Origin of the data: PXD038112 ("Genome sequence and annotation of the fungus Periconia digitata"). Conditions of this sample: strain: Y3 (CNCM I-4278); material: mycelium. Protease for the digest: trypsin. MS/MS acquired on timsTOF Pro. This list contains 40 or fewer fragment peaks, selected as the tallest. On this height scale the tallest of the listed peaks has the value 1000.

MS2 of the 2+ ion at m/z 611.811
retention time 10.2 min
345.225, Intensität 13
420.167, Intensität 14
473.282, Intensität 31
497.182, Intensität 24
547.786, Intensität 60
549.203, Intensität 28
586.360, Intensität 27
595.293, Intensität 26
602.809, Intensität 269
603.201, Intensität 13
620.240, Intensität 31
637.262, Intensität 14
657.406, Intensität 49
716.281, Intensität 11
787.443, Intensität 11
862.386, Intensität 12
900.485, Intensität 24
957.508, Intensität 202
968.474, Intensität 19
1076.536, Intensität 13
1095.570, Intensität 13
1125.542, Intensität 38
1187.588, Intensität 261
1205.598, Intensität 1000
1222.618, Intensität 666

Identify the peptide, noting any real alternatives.
1. QHGNEALQGLR: 99%

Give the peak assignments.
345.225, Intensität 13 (y(3))
420.167, Intensität 14 (b(4)-NH3)
473.282, Intensität 31 (y(4))
497.182, Intensität 24 (n/a)
547.786, Intensität 60 (y(10)^2)
549.203, Intensität 28 (b(5)-NH3)
586.360, Intensität 27 (y(5))
595.293, Intensität 26 (n/a)
602.809, Intensität 269 (precursor-H2O^2)
603.201, Intensität 13 (n/a)
620.240, Intensität 31 (b(6)-NH3)
637.262, Intensität 14 (b(6))
657.406, Intensität 49 (y(6))
716.281, Intensität 11 (n/a)
787.443, Intensität 11 (n/a)
862.386, Intensität 12 (n/a)
900.485, Intensität 24 (y(8))
957.508, Intensität 202 (y(9))
968.474, Intensität 19 (n/a)
1076.536, Intensität 13 (n/a)
1095.570, Intensität 13 (n/a)
1125.542, Intensität 38 (n/a)
1187.588, Intensität 261 (n/a)
1205.598, Intensität 1000 (n/a)
1222.618, Intensität 666 (precursor)

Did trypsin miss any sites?
Zero missed sites.